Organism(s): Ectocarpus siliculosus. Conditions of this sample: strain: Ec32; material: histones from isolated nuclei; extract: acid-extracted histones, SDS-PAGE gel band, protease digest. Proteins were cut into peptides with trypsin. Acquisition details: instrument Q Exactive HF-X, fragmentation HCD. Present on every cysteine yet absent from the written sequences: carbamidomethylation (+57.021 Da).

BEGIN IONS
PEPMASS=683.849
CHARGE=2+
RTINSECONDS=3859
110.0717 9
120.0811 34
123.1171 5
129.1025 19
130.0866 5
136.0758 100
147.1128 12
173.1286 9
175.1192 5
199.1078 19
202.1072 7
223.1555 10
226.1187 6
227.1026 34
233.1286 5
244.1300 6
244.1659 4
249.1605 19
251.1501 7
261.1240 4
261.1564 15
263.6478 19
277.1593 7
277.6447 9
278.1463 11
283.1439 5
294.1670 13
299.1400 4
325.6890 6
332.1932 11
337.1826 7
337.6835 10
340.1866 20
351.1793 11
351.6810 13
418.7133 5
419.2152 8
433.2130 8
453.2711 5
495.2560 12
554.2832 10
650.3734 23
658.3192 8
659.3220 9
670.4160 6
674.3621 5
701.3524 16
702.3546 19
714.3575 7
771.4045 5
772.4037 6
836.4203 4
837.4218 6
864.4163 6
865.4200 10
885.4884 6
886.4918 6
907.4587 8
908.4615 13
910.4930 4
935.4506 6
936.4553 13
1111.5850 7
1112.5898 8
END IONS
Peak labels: 147.1128 y1; 670.4160 y6; 886.4918 y8; 277.1593 b2; 129.1025 y1-H2O; 130.0866 y1-NH3; 249.1605 a2; 136.0758 immonium Y
Proposed peptide: YLGM(+15.99)TDPEALLK [90%]
Elemental formula: C61H99N13O20S; Calculated mass: 1365.6850 Da; Matched intensity: 24%; Bond coverage: 4 of 11; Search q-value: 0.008; Precursor neutral mass: 1365.683 Da; Residues the ladder does not order: Y1-L2, G3-M4, T5-D6, P7-L11
Looks chimeric with: RHPYFYAPELLYYANK, 3+, precursor 682.35. Ions: 261.1564 y2; 294.1670 b2; 332.1932 y3; 495.2560 y4; 554.2832 b4; 658.3192 y5; 701.3524 b5; 771.4045 y6; 864.4163 b6; 935.4506 b7